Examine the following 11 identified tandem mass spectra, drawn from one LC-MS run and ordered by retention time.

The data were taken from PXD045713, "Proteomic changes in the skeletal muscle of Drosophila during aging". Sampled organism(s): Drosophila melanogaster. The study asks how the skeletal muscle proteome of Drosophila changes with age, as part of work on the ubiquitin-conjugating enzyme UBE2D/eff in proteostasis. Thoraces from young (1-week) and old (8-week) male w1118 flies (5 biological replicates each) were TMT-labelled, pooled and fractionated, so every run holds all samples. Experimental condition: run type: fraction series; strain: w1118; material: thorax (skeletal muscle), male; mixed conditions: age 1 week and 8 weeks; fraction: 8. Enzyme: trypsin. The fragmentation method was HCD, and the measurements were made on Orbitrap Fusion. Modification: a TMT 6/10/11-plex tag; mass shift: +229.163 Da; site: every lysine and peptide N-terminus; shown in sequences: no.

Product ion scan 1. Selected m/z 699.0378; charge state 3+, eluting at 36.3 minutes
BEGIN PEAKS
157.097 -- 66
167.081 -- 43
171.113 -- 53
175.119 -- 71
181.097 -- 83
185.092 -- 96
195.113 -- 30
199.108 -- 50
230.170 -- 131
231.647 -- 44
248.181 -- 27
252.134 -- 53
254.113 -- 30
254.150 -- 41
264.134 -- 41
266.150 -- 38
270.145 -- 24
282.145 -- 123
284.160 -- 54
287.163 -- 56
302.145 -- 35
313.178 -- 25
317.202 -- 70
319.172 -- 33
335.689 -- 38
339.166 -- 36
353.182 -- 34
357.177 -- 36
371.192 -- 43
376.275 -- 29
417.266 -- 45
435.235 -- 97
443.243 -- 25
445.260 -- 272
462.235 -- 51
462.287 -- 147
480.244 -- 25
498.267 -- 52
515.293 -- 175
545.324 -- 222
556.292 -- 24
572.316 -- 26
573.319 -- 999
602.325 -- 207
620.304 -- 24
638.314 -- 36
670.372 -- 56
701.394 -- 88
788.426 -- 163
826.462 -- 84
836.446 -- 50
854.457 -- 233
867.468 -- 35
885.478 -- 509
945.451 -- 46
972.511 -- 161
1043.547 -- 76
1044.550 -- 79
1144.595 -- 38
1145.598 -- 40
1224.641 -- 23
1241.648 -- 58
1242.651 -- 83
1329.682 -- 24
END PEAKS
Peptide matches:
#1 SQQPPSPTASPSVSPVSGR (99%)
Precursor mass error: +0.4 ppm
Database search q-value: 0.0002
Peaks accounted for: 175.119: y1 +R, 319.172: y3 +SG, 515.293: y5 +PV, 602.325: y6 +S, 701.394: y7 +V, 788.426: y8 +S, 885.478: y9 +P, 443.243: y9(2+), 972.511: y10 +S, 1043.547: y11 +A, 1144.595: y12 +T, 1241.648: y13 +P, 317.202: b1 +S, 445.260: b2 +Q, 573.319: b3 +Q, 670.372: b4 +P, 854.457: b6 +PS, 302.145: y3-NH3, 498.267: y5-NH3, 867.468: y9-H2O, 556.292: b3-NH3, 836.446: b6-H2O, 417.266: a2, 545.324: a3, 826.462: a6, 157.097: internal PS-CO, 167.081: internal PS-H2O, 171.113: internal PT-CO, 181.097: internal PT-H2O, 185.092: internal PS, 195.113: internal PP, 199.108: internal PT, 252.134: internal PTA-H2O, 264.134: internal PPS-H2O, 266.150: internal PSV-H2O, 270.145: internal PTA, 282.145: internal PPS, 284.160: internal PSV, 357.177: internal SPTA, 371.192: internal SPSV, 480.244: internal PPSPT, 230.170: whole tag, 1044.550: y11+i, 1145.598: y12+i, 1242.651: y13+i

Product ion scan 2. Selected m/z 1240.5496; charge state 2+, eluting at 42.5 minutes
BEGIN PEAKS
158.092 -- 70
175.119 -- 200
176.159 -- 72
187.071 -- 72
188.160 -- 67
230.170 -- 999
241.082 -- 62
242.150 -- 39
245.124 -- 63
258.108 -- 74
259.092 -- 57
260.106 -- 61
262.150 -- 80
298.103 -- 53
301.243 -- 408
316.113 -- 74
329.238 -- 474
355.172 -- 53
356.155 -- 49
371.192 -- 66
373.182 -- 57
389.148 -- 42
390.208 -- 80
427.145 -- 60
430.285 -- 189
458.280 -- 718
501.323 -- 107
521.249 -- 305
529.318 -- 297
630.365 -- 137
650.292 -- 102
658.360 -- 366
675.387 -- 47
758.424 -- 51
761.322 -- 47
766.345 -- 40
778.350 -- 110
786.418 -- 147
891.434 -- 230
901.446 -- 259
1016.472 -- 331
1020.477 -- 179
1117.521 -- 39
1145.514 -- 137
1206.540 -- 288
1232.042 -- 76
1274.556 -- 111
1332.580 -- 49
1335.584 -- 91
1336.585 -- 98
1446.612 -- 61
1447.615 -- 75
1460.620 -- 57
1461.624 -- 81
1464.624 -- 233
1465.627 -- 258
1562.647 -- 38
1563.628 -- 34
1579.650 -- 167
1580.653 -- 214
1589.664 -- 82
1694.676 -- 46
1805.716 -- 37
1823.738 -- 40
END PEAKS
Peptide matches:
#1 VEAEQDDEEGEELQEMQSR (99%)
Precursor mass error: -0.5 ppm
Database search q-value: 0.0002
Peaks accounted for: 175.119: y1 +R, 262.150: y2 +S, 390.208: y3 +Q, 521.249: y4 +M, 650.292: y5 +E, 778.350: y6 +Q, 891.434: y7 +L, 1020.477: y8 +E, 1206.540: y10 +GE, 1335.584: y11 +E, 1464.624: y12 +E, 1579.650: y13 +D, 1694.676: y14 +D, 329.238: b1 +V, 458.280: b2 +E, 529.318: b3 +A, 658.360: b4 +E, 786.418: b5 +Q, 901.446: b6 +D, 1016.472: b7 +D, 1145.514: b8 +E, 1274.556: b9 +E, 1460.620: b11 +GE, 1589.664: b12 +E, 158.092: y1-NH3, 245.124: y2-NH3, 373.182: y3-NH3, 761.322: y6-NH3, 1446.612: y12-H2O, 1805.716: y15-NH3, 301.243: a1, 430.285: a2, 501.323: a3, 630.365: a4, 758.424: a5, 1117.521: a8, 1232.042: prec-NH3(2+), 187.071: internal EG, 241.082: internal EE-H2O, 242.150: internal LQ, 258.108: internal EQ, 259.092: internal EE, 260.106: internal MQ, 298.103: internal EEG-H2O, 316.113: internal EEG, 371.192: internal ELQ, 389.148: internal QEM, 230.170: whole tag, 1336.585: y11+i, 1447.615: y12-H2O+i, 1461.624: b11+i, 1465.627: y12+i, 1580.653: y13+i

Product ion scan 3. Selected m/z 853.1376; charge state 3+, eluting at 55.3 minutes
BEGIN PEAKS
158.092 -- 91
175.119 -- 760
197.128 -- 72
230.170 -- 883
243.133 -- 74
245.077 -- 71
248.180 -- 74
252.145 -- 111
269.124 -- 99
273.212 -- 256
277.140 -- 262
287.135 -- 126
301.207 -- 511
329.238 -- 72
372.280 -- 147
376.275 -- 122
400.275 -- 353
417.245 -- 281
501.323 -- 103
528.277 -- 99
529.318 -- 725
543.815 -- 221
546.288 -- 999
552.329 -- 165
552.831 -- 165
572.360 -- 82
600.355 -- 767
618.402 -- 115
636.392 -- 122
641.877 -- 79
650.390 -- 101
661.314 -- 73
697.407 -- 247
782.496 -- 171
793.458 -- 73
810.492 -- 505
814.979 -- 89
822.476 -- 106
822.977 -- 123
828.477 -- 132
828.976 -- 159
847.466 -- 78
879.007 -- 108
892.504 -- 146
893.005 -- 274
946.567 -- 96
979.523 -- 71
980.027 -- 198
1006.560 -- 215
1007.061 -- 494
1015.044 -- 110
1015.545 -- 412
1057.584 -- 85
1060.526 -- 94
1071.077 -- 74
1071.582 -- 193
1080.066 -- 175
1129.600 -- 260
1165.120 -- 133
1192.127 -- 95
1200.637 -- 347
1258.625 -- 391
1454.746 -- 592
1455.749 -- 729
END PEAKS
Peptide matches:
#1 AVEAPIHRPVPTSAQLDELER (99%)
Precursor mass error: +1.8 ppm
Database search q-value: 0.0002
Peaks accounted for: 175.119: y1 +R, 417.245: y3 +LE, 546.288: y4 +E, 661.314: y5 +D, 1060.526: y9, 1258.625: y11 +PT, 1454.746: y13 +PV, 979.523: y17(2+), 1015.044: y18(2+) +A, 301.207: b1 +A, 400.275: b2 +V, 529.318: b3 +E, 600.355: b4 +A, 697.407: b5 +P, 810.492: b6 +I, 552.329: b8(2+) +HR, 650.390: b10(2+) +PV, 828.477: b14(2+), 892.504: b15(2+) +Q, 1006.560: b17(2+) +LD, 1071.077: b18(2+) +E, 158.092: y1-NH3, 287.135: y2-NH3, 528.277: y4-H2O, 543.815: b8-NH3(2+), 641.877: b10-NH3(2+), 273.212: a1, 372.280: a2, 501.323: a3, 572.360: a4, 782.496: a6, 847.466: prec-NH3(3+), 197.128: internal PV, 243.133: internal EL, 245.077: internal DE, 230.170: whole tag, 552.831: b8(2+)+i, 828.976: b14(2+)+i, 893.005: b15(2+)+i, 1007.061: b17(2+)+i, 1455.749: y13+i

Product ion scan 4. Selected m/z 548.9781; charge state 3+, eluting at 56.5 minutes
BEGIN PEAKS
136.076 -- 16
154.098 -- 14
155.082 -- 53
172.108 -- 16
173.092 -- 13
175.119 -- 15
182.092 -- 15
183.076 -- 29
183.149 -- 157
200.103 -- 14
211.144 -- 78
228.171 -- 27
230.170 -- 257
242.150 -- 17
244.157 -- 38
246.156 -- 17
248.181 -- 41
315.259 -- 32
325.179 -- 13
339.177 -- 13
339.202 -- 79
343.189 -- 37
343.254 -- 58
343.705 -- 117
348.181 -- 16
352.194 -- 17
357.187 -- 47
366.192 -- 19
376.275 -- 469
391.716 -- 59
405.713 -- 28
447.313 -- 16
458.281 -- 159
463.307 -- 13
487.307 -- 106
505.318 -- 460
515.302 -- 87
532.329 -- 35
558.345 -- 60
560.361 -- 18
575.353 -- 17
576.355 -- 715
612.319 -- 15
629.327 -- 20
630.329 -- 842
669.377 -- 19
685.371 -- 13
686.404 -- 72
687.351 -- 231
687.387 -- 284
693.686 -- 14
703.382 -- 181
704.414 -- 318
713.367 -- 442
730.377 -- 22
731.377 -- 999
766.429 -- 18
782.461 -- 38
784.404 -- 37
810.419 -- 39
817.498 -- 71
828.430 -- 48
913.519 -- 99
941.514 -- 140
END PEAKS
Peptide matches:
#1 LDGDTPLQAEK (99%)
Precursor mass error: -0.7 ppm
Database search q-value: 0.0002
Peaks accounted for: 376.275: y1 +K, 505.318: y2 +E, 576.355: y3 +A, 704.414: y4 +Q, 817.498: y5 +L, 343.254: b1 +L, 458.281: b2 +D, 515.302: b3 +G, 630.329: b4 +D, 731.377: b5 +T, 828.430: b6 +P, 941.514: b7 +L, 244.157: y2-H2O(2+), 558.345: y3-H2O, 686.404: y4-H2O, 687.387: y4-NH3, 343.705: y4-H2O(2+), 612.319: b4-H2O, 713.367: b5-H2O, 810.419: b6-H2O, 315.259: a1, 487.307: a3, 703.382: a5, 913.519: a7, 172.108: internal QA-CO, 183.149: internal PL-CO, 200.103: internal QA, 211.144: internal PL, 242.150: internal LQ, 339.202: internal PLQ, 230.170: whole tag

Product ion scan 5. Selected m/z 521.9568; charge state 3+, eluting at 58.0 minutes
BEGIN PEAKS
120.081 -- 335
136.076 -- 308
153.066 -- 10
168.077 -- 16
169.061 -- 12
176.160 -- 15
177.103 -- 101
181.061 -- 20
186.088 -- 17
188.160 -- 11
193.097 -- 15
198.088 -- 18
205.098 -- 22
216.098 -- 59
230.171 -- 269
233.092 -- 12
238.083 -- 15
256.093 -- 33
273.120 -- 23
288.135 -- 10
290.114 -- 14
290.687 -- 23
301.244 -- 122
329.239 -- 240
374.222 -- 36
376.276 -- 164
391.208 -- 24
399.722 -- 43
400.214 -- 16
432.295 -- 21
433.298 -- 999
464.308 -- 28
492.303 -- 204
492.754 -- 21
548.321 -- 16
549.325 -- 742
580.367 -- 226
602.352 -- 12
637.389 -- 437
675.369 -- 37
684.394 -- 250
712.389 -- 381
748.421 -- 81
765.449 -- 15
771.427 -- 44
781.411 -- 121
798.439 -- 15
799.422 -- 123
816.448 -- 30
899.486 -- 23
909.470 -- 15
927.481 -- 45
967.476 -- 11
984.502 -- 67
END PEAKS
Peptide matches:
#1 VYGYSQGFGK (99%)
Precursor mass error: -0.8 ppm
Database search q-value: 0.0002
Peaks accounted for: 376.276: y1 +K, 433.298: y2 +G, 580.367: y3 +F, 290.687: y3(2+), 637.389: y4 +G, 765.449: y5 +Q, 329.239: b1 +V, 492.303: b2 +Y, 549.325: b3 +G, 712.389: b4 +Y, 799.422: b5 +S, 927.481: b6 +Q, 984.502: b7 +G, 748.421: y5-NH3, 781.411: b5-H2O, 909.470: b6-H2O, 967.476: b7-NH3, 301.244: a1, 464.308: a2, 684.394: a4, 771.427: a5, 899.486: a6, 177.103: internal GF-CO, 186.088: internal QG, 198.088: internal SQ-H2O, 205.098: internal GF, 216.098: internal SQ, 273.120: internal SQG, 120.081: imm. F, 136.076: imm. Y, 230.171: whole tag

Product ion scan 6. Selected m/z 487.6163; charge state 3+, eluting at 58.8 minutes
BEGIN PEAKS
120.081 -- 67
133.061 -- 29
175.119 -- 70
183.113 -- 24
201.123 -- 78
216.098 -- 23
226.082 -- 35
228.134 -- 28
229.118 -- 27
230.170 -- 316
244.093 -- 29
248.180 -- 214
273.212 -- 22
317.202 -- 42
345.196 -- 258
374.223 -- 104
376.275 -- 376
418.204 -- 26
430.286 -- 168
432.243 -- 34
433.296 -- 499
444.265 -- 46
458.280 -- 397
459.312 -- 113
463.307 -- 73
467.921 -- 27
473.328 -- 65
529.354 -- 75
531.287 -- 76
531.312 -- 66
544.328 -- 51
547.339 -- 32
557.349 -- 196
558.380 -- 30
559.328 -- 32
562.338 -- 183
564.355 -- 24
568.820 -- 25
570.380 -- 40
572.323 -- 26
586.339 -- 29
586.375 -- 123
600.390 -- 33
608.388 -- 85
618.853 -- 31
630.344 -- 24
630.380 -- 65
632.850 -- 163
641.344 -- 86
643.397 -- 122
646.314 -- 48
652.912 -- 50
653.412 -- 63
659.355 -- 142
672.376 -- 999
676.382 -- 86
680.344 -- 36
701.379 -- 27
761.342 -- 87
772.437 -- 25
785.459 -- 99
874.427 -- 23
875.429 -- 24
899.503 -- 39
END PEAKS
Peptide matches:
#1 DIVDLNEGK (99%)
Precursor mass error: -1.2 ppm
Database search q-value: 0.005
Peaks accounted for: 376.275: y1 +K, 433.296: y2 +G, 562.338: y3 +E, 676.382: y4 +N, 345.196: b1 +D, 458.280: b2 +I, 557.349: b3 +V, 672.376: b4 +D, 785.459: b5 +L, 899.503: b6 +N, 544.328: y3-H2O, 659.355: y4-NH3, 772.437: y5-NH3, 317.202: a1, 430.286: a2, 529.354: a3, 201.123: internal DL-CO, 216.098: internal NE-CO, 226.082: internal NE-H2O, 228.134: internal LN, 229.118: internal DL, 244.093: internal NE, 230.170: whole tag

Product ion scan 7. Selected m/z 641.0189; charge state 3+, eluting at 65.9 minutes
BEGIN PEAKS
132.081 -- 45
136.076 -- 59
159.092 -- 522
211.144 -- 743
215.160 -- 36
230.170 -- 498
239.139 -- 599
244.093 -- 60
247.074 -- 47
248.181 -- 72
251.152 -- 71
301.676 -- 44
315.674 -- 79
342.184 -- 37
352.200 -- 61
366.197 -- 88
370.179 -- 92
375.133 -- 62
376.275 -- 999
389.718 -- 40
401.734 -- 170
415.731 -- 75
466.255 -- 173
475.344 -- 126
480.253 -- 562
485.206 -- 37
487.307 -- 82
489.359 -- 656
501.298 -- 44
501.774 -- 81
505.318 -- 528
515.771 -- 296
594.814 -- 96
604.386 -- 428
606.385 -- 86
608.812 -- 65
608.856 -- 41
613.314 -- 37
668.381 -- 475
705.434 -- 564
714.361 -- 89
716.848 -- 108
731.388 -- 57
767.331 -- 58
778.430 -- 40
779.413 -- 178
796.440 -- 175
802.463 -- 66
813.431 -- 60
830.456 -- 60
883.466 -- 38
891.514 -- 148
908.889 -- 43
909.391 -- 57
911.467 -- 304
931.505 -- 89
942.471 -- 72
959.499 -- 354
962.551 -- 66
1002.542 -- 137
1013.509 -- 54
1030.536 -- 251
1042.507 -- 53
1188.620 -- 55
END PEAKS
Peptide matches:
#1 RDETVEAWTDLK (99%)
Precursor mass error: -0.5 ppm
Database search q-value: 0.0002
Peaks accounted for: 376.275: y1 +K, 489.359: y2 +L, 604.386: y3 +D, 705.434: y4 +T, 891.514: y5 +W, 962.551: y6 +A, 501.298: b2 +RD, 251.152: b2(2+), 315.674: b3(2+) +E, 731.388: b4 +T, 366.197: b4(2+), 830.456: b5 +V, 415.731: b5(2+), 959.499: b6 +E, 480.253: b6(2+), 1030.536: b7 +A, 515.771: b7(2+), 608.812: b8(2+) +W, 716.848: b10(2+) +TD, 613.314: b3-NH3, 714.361: b4-NH3, 813.431: b5-NH3, 942.471: b6-NH3, 1013.509: b7-NH3, 802.463: a5, 931.505: a6, 1002.542: a7, 159.092: imm. W, 230.170: whole tag

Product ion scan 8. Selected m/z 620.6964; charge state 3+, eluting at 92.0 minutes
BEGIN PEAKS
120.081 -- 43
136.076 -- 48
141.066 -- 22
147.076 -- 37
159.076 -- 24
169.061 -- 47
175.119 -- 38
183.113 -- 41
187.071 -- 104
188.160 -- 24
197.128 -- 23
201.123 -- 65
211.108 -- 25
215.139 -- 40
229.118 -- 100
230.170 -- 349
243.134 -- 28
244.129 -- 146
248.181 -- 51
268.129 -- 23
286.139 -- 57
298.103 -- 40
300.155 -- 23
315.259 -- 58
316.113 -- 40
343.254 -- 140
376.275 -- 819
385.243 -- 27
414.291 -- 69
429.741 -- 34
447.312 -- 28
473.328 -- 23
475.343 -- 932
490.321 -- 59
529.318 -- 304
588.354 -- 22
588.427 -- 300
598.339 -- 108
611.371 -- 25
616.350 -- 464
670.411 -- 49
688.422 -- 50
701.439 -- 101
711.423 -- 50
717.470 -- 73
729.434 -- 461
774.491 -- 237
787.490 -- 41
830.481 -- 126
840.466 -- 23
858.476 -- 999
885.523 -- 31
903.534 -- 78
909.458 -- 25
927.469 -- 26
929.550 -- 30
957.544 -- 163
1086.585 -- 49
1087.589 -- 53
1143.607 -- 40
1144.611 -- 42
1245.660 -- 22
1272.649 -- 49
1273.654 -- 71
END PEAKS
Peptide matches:
#1 LADSLEVEGEIVK (99%)
Precursor mass error: +0.9 ppm
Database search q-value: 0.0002
Peaks accounted for: 376.275: y1 +K, 475.343: y2 +V, 588.427: y3 +I, 717.470: y4 +E, 774.491: y5 +G, 903.534: y6 +E, 343.254: b1 +L, 414.291: b2 +A, 529.318: b3 +D, 616.350: b4 +S, 729.434: b5 +L, 858.476: b6 +E, 957.544: b7 +V, 1086.585: b8 +E, 1143.607: b9 +G, 1272.649: b10 +E, 885.523: y6-H2O, 598.339: b4-H2O, 711.423: b5-H2O, 840.466: b6-H2O, 315.259: a1, 588.354: a4, 701.439: a5, 830.481: a6, 929.550: a7, 159.076: internal AD-CO, 183.113: internal SL-H2O, 187.071: internal AD, 201.123: internal SL, 211.108: internal EV-H2O, 215.139: internal LE-CO, 229.118: internal EV, 243.134: internal LE, 268.129: internal VEG-H2O, 286.139: internal VEG, 298.103: internal EGE-H2O, 300.155: internal GEI, 316.113: internal EGE, 230.170: whole tag, 1087.589: b8+i, 1144.611: b9+i, 1273.654: b10+i

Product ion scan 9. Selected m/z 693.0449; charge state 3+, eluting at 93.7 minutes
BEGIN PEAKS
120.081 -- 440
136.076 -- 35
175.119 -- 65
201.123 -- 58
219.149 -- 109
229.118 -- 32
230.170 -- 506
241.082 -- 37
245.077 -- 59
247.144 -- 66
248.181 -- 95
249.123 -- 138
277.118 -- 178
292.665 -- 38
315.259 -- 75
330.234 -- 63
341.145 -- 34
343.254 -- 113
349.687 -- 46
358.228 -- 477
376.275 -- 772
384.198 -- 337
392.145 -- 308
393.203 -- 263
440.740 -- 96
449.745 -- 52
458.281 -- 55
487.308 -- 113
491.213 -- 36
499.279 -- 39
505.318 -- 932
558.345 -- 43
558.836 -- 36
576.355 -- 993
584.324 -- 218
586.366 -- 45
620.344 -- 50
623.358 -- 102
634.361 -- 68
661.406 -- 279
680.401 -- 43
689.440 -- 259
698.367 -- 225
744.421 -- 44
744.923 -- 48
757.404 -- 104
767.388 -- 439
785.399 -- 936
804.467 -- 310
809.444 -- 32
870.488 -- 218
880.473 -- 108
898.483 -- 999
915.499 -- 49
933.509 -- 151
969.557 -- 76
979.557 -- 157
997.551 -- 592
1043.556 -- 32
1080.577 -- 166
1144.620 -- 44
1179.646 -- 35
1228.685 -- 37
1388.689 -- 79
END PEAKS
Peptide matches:
#1 QPENSLVFEDLAEK (99%)
Precursor mass error: -0.8 ppm
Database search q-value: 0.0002
Peaks accounted for: 376.275: y1 +K, 505.318: y2 +E, 576.355: y3 +A, 689.440: y4 +L, 804.467: y5 +D, 933.509: y6 +E, 1080.577: y7 +F, 1179.646: y8 +V, 358.228: b1 +Q, 584.324: b3 +PE, 698.367: b4 +N, 785.399: b5 +S, 898.483: b6 +L, 997.551: b7 +V, 1144.620: b8 +F, 1388.689: b10 +ED, 487.308: y2-H2O, 558.345: y3-H2O, 915.499: y6-H2O, 767.388: b5-H2O, 880.473: b6-H2O, 330.234: a1, 757.404: a5, 870.488: a6, 969.557: a7, 201.123: internal SL, 219.149: internal VF-CO, 229.118: internal DL, 245.077: internal ED, 247.144: internal VF, 249.123: internal FE-CO, 277.118: internal FE, 341.145: internal PEN, 392.145: internal FED, 491.213: internal VFED, 120.081: imm. F, 230.170: whole tag

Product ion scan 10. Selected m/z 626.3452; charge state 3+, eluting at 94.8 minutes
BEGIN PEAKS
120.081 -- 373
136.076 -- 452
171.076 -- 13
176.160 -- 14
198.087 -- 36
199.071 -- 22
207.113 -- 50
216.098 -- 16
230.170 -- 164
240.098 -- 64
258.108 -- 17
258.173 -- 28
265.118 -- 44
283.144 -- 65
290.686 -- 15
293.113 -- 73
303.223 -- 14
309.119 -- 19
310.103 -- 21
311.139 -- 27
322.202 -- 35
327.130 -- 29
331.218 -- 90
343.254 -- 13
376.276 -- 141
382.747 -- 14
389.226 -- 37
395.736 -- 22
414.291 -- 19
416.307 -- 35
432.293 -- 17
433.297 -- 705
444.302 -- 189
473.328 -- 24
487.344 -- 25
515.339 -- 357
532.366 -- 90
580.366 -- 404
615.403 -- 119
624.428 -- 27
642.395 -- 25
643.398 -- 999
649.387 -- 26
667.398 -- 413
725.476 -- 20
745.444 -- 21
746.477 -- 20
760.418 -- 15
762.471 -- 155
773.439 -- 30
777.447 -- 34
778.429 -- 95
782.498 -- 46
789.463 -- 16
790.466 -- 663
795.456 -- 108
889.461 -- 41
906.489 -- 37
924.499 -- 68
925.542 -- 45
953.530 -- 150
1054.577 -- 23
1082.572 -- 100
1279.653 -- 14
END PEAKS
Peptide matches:
#1 TIAQFYEQSFGK (99%)
Precursor mass error: +0.1 ppm
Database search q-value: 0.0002
Peaks accounted for: 376.276: y1 +K, 433.297: y2 +G, 580.366: y3 +F, 290.686: y3(2+), 667.398: y4 +S, 795.456: y5 +Q, 924.499: y6 +E, 331.218: b1 +T, 444.302: b2 +I, 515.339: b3 +A, 643.398: b4 +Q, 790.466: b5 +F, 953.530: b6 +Y, 1082.572: b7 +E, 649.387: y4-H2O, 777.447: y5-H2O, 778.429: y5-NH3, 389.226: y5-H2O(2+), 906.489: y6-H2O, 773.439: b5-NH3, 1279.653: b9-H2O, 303.223: a1, 416.307: a2, 487.344: a3, 615.403: a4, 762.471: a5, 1054.577: a7, 198.087: internal QS-H2O, 216.098: internal QS, 240.098: internal EQ-H2O, 258.108: internal EQ, 265.118: internal YE-CO, 283.144: internal FY-CO, 293.113: internal YE, 311.139: internal FY, 120.081: imm. F, 136.076: imm. Y, 230.170: whole tag

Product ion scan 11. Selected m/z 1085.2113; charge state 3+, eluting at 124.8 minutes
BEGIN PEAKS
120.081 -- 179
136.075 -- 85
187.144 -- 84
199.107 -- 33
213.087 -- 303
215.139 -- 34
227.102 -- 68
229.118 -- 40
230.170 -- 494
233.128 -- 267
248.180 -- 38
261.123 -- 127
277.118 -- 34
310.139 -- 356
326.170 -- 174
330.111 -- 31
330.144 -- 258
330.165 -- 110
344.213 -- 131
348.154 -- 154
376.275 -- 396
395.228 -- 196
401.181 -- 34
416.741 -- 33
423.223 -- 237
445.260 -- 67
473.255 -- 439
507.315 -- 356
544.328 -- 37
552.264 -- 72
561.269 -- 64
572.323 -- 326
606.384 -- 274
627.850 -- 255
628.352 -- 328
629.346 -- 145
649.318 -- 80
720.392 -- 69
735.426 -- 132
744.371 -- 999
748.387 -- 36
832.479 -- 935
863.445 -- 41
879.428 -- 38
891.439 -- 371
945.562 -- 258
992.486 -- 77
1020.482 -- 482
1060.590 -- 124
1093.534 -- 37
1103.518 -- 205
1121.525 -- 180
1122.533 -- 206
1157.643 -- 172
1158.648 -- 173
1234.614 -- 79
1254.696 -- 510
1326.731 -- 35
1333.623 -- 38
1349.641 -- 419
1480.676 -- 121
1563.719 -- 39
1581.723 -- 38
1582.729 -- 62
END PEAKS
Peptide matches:
#1 NEVGDFETLDMTPYSAPPDLPEVMK (99%)
Precursor mass error: +4.4 ppm
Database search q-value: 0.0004
Peaks accounted for: 376.275: y1 +K, 507.315: y2 +M, 606.384: y3 +V, 735.426: y4 +E, 832.479: y5 +P, 416.741: y5(2+), 945.562: y6 +L, 1060.590: y7 +D, 1157.643: y8 +P, 1254.696: y9 +P, 627.850: y9(2+), 344.213: b1 +N, 473.255: b2 +E, 572.323: b3 +V, 629.346: b4 +G, 744.371: b5 +D, 891.439: b6 +F, 1020.482: b7 +E, 1121.525: b8 +T, 1234.614: b9 +L, 1349.641: b10 +D, 1480.676: b11 +M, 1581.723: b12 +T, 1103.518: b8-H2O, 1563.719: b12-H2O, 445.260: a2, 544.328: a3, 863.445: a6, 992.486: a7, 1093.534: a8, 187.144: internal TL-CO, 199.107: internal TP, 213.087: internal PD, 215.139: internal TL, 227.102: internal PE, 229.118: internal EV, 233.128: internal PY-CO, 261.123: internal PY, 277.118: internal FE, 310.139: internal PPD, 326.170: internal PDL, 330.144: internal PYS-H2O, 330.165: internal TLD, 348.154: internal PYS, 423.223: internal PPDL, 552.264: internal PDLPE, 649.318: internal PPDLPE, 120.081: imm. F, 136.075: imm. Y, 230.170: whole tag, 628.352: y9(2+)+i, 1122.533: b8+i, 1158.648: y8+i, 1582.729: b12+i